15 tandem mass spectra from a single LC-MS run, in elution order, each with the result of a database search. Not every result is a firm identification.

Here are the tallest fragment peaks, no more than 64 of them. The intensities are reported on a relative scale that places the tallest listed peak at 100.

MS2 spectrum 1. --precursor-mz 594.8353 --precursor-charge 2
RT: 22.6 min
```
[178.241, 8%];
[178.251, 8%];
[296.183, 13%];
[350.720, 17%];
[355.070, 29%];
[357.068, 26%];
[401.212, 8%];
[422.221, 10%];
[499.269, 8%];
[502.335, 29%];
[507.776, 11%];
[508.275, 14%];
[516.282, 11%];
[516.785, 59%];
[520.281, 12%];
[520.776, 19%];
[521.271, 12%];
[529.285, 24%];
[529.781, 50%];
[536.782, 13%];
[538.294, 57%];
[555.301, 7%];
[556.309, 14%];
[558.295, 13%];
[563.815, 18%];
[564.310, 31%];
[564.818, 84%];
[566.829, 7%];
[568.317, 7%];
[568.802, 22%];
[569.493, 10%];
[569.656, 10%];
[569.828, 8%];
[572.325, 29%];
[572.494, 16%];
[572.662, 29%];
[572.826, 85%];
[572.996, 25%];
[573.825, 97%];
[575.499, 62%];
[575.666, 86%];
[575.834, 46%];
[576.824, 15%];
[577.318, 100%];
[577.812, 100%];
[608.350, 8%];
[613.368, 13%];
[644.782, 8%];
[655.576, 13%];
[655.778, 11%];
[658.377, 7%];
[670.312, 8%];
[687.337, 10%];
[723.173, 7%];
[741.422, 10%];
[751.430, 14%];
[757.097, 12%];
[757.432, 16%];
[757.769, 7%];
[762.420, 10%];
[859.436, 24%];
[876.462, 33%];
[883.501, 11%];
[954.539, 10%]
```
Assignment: RRNMERLTL
Estimated probability: 99%
Runners-up: none
Mass error: +0.3 ppm | Bond coverage: 7 of 8 | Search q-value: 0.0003 | Organism: Homo sapiens
Peak identities: 502.335 is y4 | 762.420 is y6 | 876.462 is y7 | 516.785 is y8²⁺ | 558.295 is b4 | 687.337 is b5 | 422.221 is b6²⁺ | 529.285 is b8²⁺ | 613.368 is y5-H2O | 859.436 is y7-NH3 | 507.776 is y8-H2O²⁺ | 508.275 is y8-NH3²⁺ | 296.183 is b2-NH3 | 670.312 is b5-NH3 | 520.281 is b8-H2O²⁺ | 520.776 is b8-NH3²⁺

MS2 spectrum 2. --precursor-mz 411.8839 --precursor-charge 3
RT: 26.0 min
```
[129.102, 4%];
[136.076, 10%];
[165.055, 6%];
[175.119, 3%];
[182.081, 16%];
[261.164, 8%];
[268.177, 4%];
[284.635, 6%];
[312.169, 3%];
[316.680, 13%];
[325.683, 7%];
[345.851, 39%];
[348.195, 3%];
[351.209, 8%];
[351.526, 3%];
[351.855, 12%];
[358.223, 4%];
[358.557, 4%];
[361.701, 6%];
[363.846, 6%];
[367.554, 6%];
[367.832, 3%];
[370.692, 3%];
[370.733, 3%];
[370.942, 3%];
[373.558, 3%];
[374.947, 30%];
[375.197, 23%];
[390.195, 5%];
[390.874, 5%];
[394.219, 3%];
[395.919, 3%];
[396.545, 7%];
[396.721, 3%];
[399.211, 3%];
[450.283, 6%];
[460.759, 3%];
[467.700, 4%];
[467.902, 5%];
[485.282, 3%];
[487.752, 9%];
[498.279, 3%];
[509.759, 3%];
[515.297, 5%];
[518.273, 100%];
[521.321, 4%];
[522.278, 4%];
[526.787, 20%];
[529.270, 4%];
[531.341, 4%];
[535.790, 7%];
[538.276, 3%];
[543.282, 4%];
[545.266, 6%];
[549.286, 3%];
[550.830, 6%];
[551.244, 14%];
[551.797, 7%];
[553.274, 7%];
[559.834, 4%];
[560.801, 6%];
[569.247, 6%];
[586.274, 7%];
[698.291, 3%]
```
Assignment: KRYGYRLDY
Estimated probability: 90%
Runners-up: none
Mass error: -0.3 ppm | Bond coverage: 2 of 8 | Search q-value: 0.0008 | Organism: Homo sapiens
Peak identities: 182.081 is y1 | 553.274 is y8²⁺ | 526.787 is b8²⁺ | 268.177 is b2-NH3 | 460.759 is b7-NH3²⁺ | 518.273 is b8-NH3²⁺ | 136.076 is immonium Y

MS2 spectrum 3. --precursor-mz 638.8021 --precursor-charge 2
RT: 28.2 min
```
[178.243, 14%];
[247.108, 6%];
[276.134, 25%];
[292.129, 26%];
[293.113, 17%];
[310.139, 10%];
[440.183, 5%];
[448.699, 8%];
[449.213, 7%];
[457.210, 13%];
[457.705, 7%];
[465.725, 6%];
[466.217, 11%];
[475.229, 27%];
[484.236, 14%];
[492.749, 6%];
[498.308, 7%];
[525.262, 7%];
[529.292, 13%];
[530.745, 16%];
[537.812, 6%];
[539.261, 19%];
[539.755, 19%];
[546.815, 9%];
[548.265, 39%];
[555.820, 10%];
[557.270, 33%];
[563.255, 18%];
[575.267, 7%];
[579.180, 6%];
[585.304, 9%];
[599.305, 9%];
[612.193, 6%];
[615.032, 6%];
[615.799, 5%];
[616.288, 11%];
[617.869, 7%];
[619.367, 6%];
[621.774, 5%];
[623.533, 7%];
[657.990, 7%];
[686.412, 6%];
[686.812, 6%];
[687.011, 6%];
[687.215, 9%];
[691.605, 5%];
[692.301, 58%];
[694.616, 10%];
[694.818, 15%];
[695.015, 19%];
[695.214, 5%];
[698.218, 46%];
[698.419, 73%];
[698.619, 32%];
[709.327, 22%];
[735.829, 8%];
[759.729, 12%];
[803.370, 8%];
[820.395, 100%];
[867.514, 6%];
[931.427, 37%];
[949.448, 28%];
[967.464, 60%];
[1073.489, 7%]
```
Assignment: REYNEKFQY
Estimated probability: 99%
Runners-up: none
Mass error: +1.0 ppm | Bond coverage: 6 of 8 | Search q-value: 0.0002
Peak identities: 310.139 is y2 | 457.210 is y3 | 585.304 is y4 | 449.213 is b3 | 563.255 is b4 | 692.301 is b5 | 820.395 is b6 | 967.464 is b7 | 484.236 is b7²⁺ | 548.265 is b8²⁺ | 292.129 is y2-H2O | 293.113 is y2-NH3 | 440.183 is y3-NH3 | 803.370 is b6-NH3 | 949.448 is b7-H2O | 475.229 is b7-H2O²⁺ | 539.261 is b8-H2O²⁺ | 539.755 is b8-NH3²⁺ | 276.134 is int(FQ)

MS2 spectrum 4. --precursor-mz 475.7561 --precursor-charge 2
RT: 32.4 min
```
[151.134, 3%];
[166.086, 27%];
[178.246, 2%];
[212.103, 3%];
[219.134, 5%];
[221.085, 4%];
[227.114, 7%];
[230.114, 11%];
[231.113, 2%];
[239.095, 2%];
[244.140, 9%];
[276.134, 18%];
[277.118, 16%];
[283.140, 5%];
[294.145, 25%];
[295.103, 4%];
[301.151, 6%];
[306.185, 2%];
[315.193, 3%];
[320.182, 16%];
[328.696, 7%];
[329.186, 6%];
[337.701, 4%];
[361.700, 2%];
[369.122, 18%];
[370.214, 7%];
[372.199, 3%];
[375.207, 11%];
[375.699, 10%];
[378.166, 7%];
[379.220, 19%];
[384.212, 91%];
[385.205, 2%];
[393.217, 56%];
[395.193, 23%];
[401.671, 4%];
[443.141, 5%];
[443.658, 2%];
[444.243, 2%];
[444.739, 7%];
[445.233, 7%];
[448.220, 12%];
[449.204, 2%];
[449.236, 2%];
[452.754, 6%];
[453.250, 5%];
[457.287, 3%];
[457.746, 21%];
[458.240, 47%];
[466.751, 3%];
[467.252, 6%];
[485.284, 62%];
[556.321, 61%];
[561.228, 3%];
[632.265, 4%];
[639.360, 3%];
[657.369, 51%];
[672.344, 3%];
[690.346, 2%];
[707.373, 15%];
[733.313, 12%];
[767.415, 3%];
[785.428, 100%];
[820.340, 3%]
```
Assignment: SRAGIATQF
Estimated probability: 99%
Runners-up: none
Mass error: -0.5 ppm | Bond coverage: 6 of 8 | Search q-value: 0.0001 | Organism: Homo sapiens
Peak identities: 166.086 is y1 | 294.145 is y2 | 395.193 is y3 | 707.373 is y7 | 244.140 is b2 | 372.199 is b4 | 485.284 is b5 | 556.321 is b6 | 657.369 is b7 | 329.186 is b7²⁺ | 785.428 is b8 | 393.217 is b8²⁺ | 276.134 is y2-H2O | 277.118 is y2-NH3 | 378.166 is y3-NH3 | 448.220 is y4-H2O | 449.204 is y4-NH3 | 690.346 is y7-NH3 | 227.114 is b2-NH3 | 639.360 is b7-H2O | 320.182 is b7-H2O²⁺ | 767.415 is b8-H2O | 384.212 is b8-H2O²⁺ | 457.287 is a5 | 466.751 is precursor-H2O²⁺ | 212.103 is int(TQ-H2O) | 230.114 is int(TQ) | 283.140 is int(ATQ-H2O) | 301.151 is int(ATQ)

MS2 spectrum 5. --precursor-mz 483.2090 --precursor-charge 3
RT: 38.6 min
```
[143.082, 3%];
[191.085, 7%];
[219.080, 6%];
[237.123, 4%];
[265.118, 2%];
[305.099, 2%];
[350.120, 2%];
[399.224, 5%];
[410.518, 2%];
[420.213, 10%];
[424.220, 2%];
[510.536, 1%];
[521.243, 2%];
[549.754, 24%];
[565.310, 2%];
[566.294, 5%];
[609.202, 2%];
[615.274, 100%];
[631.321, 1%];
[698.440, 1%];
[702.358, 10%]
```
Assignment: SMMGSDMRTERF
Estimated probability: 90%
Runners-up: none
Mass error: -0.2 ppm | Bond coverage: 4 of 11 | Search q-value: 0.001 | Organism: Homo sapiens
Peak identities: 420.213 is y6²⁺ | 521.243 is y8²⁺ | 549.754 is y9²⁺ | 615.274 is y10²⁺ | 410.518 is y10³⁺ | 219.080 is b2 | 350.120 is b3 | 609.202 is b6 | 191.085 is a2

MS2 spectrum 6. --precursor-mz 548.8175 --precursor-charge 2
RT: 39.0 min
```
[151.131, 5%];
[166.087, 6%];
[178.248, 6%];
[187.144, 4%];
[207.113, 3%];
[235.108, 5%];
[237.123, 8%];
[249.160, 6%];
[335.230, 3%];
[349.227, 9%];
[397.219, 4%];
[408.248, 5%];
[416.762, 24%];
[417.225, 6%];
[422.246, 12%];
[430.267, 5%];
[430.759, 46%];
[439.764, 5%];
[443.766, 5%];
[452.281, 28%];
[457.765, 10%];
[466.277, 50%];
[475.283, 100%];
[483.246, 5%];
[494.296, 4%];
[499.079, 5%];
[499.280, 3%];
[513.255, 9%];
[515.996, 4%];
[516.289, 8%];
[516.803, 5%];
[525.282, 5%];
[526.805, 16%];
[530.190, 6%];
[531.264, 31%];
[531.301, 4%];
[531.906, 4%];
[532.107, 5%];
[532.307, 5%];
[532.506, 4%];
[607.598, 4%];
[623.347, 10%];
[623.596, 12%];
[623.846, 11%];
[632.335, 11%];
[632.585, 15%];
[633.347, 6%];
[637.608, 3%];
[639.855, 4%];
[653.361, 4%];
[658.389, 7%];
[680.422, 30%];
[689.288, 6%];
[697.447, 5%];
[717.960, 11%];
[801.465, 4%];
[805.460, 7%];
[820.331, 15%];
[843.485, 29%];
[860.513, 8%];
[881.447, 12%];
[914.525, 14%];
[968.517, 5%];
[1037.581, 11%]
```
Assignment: RRVLTAYAF
Estimated probability: 90%
Runners-up: none
Mass error: +1.4 ppm | Bond coverage: 3 of 8 | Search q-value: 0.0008
Peak identities: 166.087 is y1 | 237.123 is y2 | 697.447 is b6 | 349.227 is b6²⁺ | 860.513 is b7 | 430.759 is b7²⁺ | 466.277 is b8²⁺ | 680.422 is b6-NH3 | 843.485 is b7-NH3 | 422.246 is b7-NH3²⁺ | 914.525 is b8-NH3 | 457.765 is b8-NH3²⁺

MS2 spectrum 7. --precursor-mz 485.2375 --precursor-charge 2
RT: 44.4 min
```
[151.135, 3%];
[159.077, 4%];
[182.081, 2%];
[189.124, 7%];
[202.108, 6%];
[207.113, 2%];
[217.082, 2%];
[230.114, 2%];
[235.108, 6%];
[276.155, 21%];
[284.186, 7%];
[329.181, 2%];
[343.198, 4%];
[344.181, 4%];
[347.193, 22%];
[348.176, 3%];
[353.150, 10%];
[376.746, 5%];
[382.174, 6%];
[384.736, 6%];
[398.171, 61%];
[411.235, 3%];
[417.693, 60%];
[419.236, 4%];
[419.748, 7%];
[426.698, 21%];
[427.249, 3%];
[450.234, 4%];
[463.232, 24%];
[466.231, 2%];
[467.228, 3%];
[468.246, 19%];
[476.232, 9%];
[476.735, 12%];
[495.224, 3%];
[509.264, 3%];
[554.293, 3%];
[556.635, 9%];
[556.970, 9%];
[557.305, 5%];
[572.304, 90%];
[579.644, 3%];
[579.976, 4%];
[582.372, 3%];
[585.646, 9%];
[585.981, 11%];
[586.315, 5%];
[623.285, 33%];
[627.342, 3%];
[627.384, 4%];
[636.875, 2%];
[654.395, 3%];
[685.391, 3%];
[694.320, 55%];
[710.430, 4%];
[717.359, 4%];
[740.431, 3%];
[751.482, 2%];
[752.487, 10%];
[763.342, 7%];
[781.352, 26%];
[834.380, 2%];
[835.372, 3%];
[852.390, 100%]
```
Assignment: YAYPQASAV
Estimated probability: 99%
Runners-up: none
Mass error: +0.1 ppm | Bond coverage: 7 of 8 | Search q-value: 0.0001 | Organism: Homo sapiens
Peak identities: 189.124 is y2 | 276.155 is y3 | 347.193 is y4 | 572.304 is y6 | 235.108 is b2 | 398.171 is b3 | 495.224 is b4 | 623.285 is b5 | 694.320 is b6 | 781.352 is b7 | 852.390 is b8 | 329.181 is y4-H2O | 554.293 is y6-H2O | 717.359 is y7-H2O | 763.342 is b7-H2O | 834.380 is b8-H2O | 207.113 is a2 | 467.228 is a4 | 476.232 is precursor-H2O²⁺ | 159.077 is int(AS) | 230.114 is int(ASA)

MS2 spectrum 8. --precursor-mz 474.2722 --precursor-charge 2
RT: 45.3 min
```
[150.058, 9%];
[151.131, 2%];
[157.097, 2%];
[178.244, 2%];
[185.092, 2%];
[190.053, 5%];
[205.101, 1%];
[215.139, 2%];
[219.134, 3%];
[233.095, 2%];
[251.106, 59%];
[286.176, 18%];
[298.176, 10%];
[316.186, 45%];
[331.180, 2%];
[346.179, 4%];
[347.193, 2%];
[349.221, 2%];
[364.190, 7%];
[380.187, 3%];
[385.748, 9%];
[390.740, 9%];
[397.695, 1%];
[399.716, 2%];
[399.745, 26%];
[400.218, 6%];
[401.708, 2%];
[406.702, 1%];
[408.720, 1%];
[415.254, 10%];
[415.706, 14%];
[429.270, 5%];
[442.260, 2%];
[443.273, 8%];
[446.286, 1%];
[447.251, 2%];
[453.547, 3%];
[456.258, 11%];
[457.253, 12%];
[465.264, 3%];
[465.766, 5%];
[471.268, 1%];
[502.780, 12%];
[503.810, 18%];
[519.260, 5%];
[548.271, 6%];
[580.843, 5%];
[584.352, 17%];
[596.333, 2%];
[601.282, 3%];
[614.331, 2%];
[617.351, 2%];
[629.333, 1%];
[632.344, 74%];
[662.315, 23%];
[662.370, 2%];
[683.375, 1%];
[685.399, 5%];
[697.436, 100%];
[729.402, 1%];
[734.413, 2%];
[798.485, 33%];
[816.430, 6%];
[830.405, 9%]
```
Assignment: GRTGVLITM
Estimated probability: 99%
Runners-up: none
Mass error: +3.0 ppm | Bond coverage: 5 of 8 | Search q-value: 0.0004 | Organism: Homo sapiens
Peak identities: 150.058 is y1 | 251.106 is y2 | 364.190 is y3 | 734.413 is y7 | 471.268 is b5 | 584.352 is b6 | 697.436 is b7 | 349.221 is b7²⁺ | 798.485 is b8 | 399.745 is b8²⁺ | 233.095 is y2-H2O | 346.179 is y3-H2O | 390.740 is b8-H2O²⁺ | 443.273 is a5 | 465.264 is precursor-H2O²⁺ | 157.097 is int(GV) | 215.139 is int(IT)
Looks chimeric with: YTSPVNPAV [z=2] - 286.176 is y3 | 400.218 is y4 | 548.271 is b5 | 662.315 is b6 | 683.375 is y7 | 830.405 is b8

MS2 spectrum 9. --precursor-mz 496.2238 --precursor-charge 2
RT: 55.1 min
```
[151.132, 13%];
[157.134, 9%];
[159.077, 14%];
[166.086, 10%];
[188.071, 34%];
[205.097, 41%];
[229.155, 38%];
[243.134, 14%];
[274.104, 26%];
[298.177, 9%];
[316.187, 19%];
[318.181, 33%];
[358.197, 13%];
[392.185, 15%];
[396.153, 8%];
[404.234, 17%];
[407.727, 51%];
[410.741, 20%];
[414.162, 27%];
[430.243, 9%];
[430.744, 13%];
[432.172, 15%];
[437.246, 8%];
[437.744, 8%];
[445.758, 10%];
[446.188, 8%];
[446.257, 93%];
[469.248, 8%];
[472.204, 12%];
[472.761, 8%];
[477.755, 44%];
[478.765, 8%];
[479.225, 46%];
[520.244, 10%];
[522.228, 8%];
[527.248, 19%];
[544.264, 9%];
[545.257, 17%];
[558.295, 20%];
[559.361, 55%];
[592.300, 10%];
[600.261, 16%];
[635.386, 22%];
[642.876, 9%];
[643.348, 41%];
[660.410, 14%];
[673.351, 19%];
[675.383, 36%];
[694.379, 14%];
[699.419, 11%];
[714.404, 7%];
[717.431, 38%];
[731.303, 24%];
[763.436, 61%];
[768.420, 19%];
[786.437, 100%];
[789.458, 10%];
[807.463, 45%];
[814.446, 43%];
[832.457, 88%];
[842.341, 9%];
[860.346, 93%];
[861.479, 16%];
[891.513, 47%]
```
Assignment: ALDGDQMEL
Estimated probability: 90%
Runners-up: none
Mass error: +0.2 ppm | Bond coverage: 4 of 8 | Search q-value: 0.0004 | Organism: Homo sapiens
Peak identities: 392.185 is y3 | 520.244 is y4 | 472.204 is b5 | 600.261 is b6 | 731.303 is b7 | 860.346 is b8 | 243.134 is y2-H2O | 842.341 is b8-H2O | 157.134 is a2

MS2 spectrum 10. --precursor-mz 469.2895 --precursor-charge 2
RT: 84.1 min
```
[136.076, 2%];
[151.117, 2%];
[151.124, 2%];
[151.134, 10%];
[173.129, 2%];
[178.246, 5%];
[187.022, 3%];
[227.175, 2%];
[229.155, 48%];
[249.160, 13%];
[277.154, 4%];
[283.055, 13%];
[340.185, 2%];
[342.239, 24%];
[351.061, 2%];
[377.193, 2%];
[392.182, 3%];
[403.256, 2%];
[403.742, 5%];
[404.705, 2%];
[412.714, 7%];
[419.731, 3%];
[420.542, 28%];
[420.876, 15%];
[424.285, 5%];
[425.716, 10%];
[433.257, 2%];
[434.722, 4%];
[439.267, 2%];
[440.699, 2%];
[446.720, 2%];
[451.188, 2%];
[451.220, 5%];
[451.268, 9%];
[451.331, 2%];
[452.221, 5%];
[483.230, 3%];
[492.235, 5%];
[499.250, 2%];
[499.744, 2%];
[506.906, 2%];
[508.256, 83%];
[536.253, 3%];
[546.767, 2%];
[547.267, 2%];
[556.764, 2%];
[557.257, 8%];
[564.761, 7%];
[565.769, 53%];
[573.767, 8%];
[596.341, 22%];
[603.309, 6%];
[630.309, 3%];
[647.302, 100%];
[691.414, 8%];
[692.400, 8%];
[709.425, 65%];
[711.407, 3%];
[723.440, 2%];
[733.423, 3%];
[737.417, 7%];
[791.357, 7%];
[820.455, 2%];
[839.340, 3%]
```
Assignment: LLSGAPGLPL
Estimated probability: 70%
Runners-up: TLGPNLLPI (confidence 10%); another sequence or form (confidence 20%)
Peak identities (best match): 229.155 is y2 | 342.239 is y3 | 711.407 is y8 | 227.175 is b2 | 596.341 is b7 | 709.425 is b8 | 691.414 is b8-H2O

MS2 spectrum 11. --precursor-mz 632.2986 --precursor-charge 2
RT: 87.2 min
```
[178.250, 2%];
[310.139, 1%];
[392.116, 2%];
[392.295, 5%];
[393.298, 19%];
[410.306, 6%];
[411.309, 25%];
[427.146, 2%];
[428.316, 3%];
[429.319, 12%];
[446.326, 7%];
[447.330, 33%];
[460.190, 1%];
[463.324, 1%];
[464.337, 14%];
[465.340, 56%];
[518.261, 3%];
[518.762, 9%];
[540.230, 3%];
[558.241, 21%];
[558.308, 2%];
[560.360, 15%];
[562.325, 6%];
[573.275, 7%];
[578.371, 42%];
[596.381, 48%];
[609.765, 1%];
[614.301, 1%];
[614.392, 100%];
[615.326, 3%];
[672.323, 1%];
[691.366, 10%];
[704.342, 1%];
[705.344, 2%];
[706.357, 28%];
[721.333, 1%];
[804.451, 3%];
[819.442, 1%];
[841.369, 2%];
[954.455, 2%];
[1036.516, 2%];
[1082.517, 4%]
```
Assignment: EEGEIPWLQY
Estimated probability: 90%
Runners-up: none
Mass error: +0.6 ppm | Bond coverage: 5 of 9 | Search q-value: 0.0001
Peak identities: 310.139 is y2 | 706.357 is y5 | 819.442 is y6 | 558.241 is b5 | 841.369 is b7 | 954.455 is b8 | 1082.517 is b9 | 427.146 is b4-H2O | 540.230 is b5-H2O

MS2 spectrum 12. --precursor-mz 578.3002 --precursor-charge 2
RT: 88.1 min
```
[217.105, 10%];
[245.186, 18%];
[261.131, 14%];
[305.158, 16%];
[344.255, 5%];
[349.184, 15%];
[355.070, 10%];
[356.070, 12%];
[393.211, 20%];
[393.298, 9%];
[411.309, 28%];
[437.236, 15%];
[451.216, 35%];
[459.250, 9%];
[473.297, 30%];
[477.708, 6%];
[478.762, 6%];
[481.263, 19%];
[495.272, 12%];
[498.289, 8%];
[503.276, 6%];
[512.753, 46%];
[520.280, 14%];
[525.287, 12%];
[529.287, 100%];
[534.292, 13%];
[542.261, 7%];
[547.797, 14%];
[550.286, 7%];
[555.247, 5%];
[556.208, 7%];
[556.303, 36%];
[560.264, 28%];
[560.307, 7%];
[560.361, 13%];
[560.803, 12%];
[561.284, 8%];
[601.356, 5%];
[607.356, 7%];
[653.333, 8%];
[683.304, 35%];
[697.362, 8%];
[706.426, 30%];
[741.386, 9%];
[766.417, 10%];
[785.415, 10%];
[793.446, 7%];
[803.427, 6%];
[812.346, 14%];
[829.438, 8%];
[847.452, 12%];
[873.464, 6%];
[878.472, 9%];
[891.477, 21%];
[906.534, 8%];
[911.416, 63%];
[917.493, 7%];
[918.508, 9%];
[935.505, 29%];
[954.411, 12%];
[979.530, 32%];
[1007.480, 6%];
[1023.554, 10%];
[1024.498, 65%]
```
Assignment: YYDLQEVLL
Estimated probability: 99%
Runners-up: none
Mass error: -0.1 ppm | Bond coverage: 5 of 8 | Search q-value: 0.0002 | Organism: Homo sapiens
Peak identities: 245.186 is y2 | 344.255 is y3 | 473.297 is y4 | 601.356 is y5 | 555.247 is b4 | 683.304 is b5 | 812.346 is b6 | 911.416 is b7 | 1024.498 is b8 | 1007.480 is b8-NH3

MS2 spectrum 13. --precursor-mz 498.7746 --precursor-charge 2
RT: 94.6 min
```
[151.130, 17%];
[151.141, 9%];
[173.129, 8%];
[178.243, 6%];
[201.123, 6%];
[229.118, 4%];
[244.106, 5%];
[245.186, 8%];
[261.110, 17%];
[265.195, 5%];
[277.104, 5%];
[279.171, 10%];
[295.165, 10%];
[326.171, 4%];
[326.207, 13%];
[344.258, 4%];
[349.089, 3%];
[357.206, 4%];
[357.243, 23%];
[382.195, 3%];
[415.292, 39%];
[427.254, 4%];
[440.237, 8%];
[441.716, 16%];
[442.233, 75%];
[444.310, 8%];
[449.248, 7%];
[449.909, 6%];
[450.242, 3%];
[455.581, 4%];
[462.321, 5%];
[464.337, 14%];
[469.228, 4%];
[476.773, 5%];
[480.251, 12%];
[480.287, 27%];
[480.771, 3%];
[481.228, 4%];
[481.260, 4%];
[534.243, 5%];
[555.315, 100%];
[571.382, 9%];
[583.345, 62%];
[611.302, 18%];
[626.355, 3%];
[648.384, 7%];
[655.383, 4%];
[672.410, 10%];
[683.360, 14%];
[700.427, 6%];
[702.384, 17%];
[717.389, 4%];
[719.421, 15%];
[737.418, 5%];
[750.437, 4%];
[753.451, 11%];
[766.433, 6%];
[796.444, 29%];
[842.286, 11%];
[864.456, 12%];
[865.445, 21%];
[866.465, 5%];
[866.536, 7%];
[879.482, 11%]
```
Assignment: ALDAALFYL
Estimated probability: 95%
Runners-up: none
Mass error: +1.9 ppm | Bond coverage: 5 of 8 | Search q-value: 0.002 | Organism: Homo sapiens
Peak identities: 295.165 is y2 | 626.355 is y5 | 442.233 is b5 | 555.315 is b6 | 702.384 is b7 | 865.445 is b8
Looks chimeric with: ALIEGVGILL [z=2] - 245.186 is y2 | 415.292 is y4 | 427.254 is b4 | 571.382 is y6 | 583.345 is b6 | 700.427 is y7 | 753.451 is b8 | 866.536 is b9

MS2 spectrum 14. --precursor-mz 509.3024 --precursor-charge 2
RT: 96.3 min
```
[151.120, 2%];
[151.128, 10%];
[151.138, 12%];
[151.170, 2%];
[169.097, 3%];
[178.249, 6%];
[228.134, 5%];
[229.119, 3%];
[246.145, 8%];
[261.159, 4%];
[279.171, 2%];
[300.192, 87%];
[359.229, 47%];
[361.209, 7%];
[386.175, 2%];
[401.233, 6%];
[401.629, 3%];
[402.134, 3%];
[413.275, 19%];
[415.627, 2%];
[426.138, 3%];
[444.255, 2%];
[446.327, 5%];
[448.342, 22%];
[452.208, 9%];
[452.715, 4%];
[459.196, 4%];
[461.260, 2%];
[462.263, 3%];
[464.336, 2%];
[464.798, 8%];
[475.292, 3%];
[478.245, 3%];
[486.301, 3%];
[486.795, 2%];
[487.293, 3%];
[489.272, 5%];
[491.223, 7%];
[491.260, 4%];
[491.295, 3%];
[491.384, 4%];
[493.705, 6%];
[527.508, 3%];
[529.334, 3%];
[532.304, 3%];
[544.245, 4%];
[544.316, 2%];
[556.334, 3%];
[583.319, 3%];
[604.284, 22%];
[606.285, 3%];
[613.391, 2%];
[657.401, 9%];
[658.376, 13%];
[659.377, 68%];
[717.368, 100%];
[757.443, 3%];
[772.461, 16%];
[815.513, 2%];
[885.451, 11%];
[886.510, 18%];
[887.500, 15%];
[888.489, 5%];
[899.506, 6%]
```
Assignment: FIVEGLLNI
Estimated probability: 99%
Runners-up: none
Mass error: -0.4 ppm | Bond coverage: 6 of 8 | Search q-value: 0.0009 | Organism: Homo sapiens
Peak identities: 246.145 is y2 | 359.229 is y3 | 529.334 is y5 | 658.376 is y6 | 757.443 is y7 | 261.159 is b2 | 489.272 is b4 | 659.377 is b6 | 772.461 is b7 | 886.510 is b8 | 228.134 is y2-H2O | 229.119 is y2-NH3

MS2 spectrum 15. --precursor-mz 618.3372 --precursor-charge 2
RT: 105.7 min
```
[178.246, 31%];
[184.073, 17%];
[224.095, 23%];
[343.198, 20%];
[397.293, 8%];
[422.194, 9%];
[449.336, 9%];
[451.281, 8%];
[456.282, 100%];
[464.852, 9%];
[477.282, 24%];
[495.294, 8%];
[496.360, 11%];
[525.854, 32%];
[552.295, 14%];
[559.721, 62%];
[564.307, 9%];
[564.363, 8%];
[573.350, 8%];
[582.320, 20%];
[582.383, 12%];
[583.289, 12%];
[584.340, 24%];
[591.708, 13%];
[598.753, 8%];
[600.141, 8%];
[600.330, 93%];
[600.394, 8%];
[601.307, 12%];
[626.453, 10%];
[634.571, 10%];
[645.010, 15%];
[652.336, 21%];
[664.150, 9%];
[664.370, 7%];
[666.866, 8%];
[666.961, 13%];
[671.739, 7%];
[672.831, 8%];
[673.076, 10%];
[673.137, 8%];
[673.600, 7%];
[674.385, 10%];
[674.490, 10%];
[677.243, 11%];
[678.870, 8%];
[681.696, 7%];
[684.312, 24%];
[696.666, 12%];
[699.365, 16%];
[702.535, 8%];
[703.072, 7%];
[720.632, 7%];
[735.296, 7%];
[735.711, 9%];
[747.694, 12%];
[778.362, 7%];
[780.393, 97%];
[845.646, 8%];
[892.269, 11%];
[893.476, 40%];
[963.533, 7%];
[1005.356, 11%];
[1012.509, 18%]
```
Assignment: YLFDIQLPNI
Estimated probability: 90%
Runners-up: none
Mass error: +0.1 ppm | Bond coverage: 3 of 9 | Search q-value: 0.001 | Organism: Homo sapiens
Peak identities: 343.198 is y3 | 456.282 is y4 | 584.340 is y5 | 652.336 is b5 | 780.393 is b6 | 893.476 is b7

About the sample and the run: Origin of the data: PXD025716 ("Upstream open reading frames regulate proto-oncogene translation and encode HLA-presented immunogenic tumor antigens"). The sample originates from Homo sapiens. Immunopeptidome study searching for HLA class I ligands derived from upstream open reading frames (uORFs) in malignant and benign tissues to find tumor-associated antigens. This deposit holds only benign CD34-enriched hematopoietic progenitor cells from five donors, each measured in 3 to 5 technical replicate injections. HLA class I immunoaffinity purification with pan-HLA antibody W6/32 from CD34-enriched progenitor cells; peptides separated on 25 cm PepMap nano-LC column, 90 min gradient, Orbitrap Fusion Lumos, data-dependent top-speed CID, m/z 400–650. Sample details: material: CD34-enriched hematopoietic progenitor cells from mobilized blood; clinical group: benign (no hematological malignancy); extract: HLA class I peptides (W6/32 immunoaffinity); method: nano-LC-MS/MS, Orbitrap Fusion Lumos, CID, positive. Data were acquired on peptides that had not been treated with a protease. The spectra were recorded with CID fragmentation.